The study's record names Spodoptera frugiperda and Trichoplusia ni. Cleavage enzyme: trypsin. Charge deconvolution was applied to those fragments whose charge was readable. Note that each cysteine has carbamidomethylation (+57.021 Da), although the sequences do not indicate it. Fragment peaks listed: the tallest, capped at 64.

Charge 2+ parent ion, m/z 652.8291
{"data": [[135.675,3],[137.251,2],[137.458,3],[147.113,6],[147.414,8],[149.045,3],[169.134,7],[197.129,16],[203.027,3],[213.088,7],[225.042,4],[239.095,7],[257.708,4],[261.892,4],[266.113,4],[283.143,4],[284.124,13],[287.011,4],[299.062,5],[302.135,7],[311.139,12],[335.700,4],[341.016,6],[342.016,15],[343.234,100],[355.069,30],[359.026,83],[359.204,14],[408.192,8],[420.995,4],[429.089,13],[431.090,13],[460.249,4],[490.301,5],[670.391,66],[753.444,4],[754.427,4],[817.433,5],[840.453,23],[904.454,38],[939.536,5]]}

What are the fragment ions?
359.204 y3, 460.249 y4, 670.391 y6, 335.700 y6^2, 817.433 y7, 904.454 y8, 302.135 b3, 213.088 b2-H2O, 284.124 b3-H2O

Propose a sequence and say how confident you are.
ETAVSM(ox)PLTPSR, firm

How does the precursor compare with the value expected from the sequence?
The mass error is -0.4 ppm, as the calculated m/z is 652.8294.